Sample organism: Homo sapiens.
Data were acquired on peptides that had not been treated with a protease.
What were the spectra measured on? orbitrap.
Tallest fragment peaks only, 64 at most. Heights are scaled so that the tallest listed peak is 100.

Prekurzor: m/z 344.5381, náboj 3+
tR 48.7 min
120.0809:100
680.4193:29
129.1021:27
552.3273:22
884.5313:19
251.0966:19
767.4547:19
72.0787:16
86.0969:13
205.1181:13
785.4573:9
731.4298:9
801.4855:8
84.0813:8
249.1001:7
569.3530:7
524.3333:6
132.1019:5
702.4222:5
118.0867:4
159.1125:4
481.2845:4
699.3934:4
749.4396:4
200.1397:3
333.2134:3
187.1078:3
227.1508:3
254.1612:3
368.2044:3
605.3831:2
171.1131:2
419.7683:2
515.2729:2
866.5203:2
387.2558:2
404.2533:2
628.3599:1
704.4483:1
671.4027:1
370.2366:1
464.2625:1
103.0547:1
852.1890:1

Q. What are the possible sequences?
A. FPRNLAKSV
Match confidence: 99%

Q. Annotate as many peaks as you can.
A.
84.0813: imm K-NH3
86.0969: imm L/I
118.0867: y(1)
120.0809: imm F
187.1078: y(2)-H2O
200.1397: int AK
205.1181: y(2)
254.1612: int PR
333.2134: y(3)
368.2044: int PRN
404.2533: y(4)
515.2729: b(4)
552.3273: int PRNLA
628.3599: b(5)
671.4027: a(6)
680.4193: int PRNLAK
699.3934: b(6)
866.5203: y(8)-H2O
884.5313: y(8)

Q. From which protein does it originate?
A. Glutamine--fructose-6-phosphate aminotransferase [isomerizing] 1 (GFPT1, Q06210), residues 688 to 696 (not unique: other genes encoding it, 1).

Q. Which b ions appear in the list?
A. b4, b5 and b6.

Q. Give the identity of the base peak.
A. The signal at m/z 120.0809 is annotated imm F: the immonium ion of phenylalanine.